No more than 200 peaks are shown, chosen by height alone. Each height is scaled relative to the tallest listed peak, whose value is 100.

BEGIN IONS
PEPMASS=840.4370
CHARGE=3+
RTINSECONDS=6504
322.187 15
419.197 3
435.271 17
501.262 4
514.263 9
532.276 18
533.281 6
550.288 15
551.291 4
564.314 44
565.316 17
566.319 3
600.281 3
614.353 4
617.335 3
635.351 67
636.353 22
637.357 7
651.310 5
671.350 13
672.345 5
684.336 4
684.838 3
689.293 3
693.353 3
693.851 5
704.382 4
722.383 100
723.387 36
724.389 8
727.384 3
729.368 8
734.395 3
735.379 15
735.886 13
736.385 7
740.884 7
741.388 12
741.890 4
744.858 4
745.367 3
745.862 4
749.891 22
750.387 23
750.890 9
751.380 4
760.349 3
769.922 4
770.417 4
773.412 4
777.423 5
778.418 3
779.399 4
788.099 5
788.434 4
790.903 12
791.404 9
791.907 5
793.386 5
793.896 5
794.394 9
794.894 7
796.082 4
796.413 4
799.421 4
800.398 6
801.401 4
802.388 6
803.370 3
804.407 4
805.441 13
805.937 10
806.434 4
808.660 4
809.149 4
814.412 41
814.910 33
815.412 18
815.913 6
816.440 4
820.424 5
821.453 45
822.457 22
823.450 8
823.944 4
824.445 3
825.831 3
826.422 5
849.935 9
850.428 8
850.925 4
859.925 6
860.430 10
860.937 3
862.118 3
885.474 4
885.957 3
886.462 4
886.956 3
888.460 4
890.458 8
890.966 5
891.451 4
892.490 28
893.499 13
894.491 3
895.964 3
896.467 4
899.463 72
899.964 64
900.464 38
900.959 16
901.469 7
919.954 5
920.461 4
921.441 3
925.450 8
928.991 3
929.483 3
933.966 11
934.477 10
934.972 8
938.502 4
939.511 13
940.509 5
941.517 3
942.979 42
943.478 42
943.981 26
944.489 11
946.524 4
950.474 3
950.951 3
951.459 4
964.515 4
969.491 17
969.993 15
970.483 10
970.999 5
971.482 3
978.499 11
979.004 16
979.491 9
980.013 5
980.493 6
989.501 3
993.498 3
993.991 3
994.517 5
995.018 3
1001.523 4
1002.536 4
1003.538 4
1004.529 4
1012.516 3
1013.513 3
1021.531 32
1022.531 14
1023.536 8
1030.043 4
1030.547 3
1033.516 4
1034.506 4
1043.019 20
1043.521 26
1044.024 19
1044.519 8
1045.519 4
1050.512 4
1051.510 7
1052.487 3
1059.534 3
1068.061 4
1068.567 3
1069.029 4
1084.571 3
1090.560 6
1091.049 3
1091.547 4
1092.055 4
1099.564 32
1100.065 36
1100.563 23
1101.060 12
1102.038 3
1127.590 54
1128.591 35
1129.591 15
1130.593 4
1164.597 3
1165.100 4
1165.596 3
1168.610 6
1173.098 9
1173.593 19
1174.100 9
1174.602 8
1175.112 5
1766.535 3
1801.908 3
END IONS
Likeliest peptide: LAAQ(deam)MGRPLPFDSLEAVSAEIFR
Confidence: 0.90
Lower-ranked matches: none
PTMs: deamidation on Q4
Mass error: +0.1 ppm
Bonds covered: 15 of 22
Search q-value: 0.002
Precursor neutral mass: 2518.289 Da
Peaks accounted for: 322.187 = y2 | 435.271 = y3 | 564.314 = y4 | 635.351 = y5 | 722.383 = y6 | 821.453 = y7 | 892.490 = y8 | 1021.531 = y9 | 790.903 = y14 2+ | 895.964 = y16 2+ | 1002.536 = y18 2+ | 1068.061 = y19 2+ | 729.368 = b7 | 826.422 = b8 | 939.511 = b9 | 693.353 = b13 2+ | 749.891 = b14 2+ | 814.412 = b15 2+ | 849.935 = b16 2+ | 899.463 = b17 2+ | 942.979 = b18 2+ | 978.499 = b19 2+ | 1043.019 = b20 2+ | 1099.564 = b21 2+ | 1173.098 = b22 2+ | 617.335 = y5-H2O | 1059.534 = y19-NH3 2+ | 684.336 = b13-H2O 2+ | 740.884 = b14-H2O 2+ | 890.458 = b17-H2O 2+ | 933.966 = b18-H2O 2+ | 969.491 = b19-H2O 2+ | 1034.506 = b20-NH3 2+ | 1090.560 = b21-H2O 2+ | 565.316 = y4 M+1 | 566.319 = y4 M+2 | 636.353 = y5 M+1 | 637.357 = y5 M+2 | 684.838 = b13-H2O 2+ M+1 | 693.851 = b13 2+ M+1 | 723.387 = y6 M+1 | 724.389 = y6 M+2 | 741.388 = b14-H2O 2+ M+1 | 741.890 = b14-H2O 2+ M+2 | 750.387 = b14 2+ M+1 | 750.890 = b14 2+ M+2 | 791.404 = y14 2+ M+1 | 791.907 = y14 2+ M+2 | 814.910 = b15 2+ M+1 | 815.412 = b15 2+ M+2 | 815.913 = b15 2+ M+3 | 822.457 = y7 M+1 | 890.966 = b17-H2O 2+ M+1 | 893.499 = y8 M+1 | 896.467 = y16 2+ M+1 | 899.964 = b17 2+ M+1 | 900.464 = b17 2+ M+2 | 900.959 = b17 2+ M+3 | 940.509 = b9 M+1 | 941.517 = b9 M+2 | 943.478 = b18 2+ M+1 | 943.981 = b18 2+ M+2 | 944.489 = b18 2+ M+3 | 969.993 = b19-H2O 2+ M+1 | 979.004 = b19 2+ M+1 | 1022.531 = y9 M+1 | 1023.536 = y9 M+2 | 1043.521 = b20 2+ M+1 | 1044.024 = b20 2+ M+2 | 1044.519 = b20 2+ M+3 | 1068.567 = y19 2+ M+1 | 1100.065 = b21 2+ M+1 | 1100.563 = b21 2+ M+2 | 1101.060 = b21 2+ M+3 | 1173.593 = b22 2+ M+1 | 1174.100 = b22 2+ M+2 | 1174.602 = b22 2+ M+3

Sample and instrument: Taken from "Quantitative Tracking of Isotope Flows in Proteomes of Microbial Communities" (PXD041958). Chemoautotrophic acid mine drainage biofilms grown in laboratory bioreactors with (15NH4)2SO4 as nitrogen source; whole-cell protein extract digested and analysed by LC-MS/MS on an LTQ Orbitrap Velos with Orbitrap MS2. Experimental condition: organism: acid mine drainage microbial community; material: biofilm; time: time point 0; setting: laboratory bioreactor, 40 °C, aerobic. The protease used was trypsin. The instrument in this experiment was LTQ Orbitrap Velos; ions were fragmented by CID.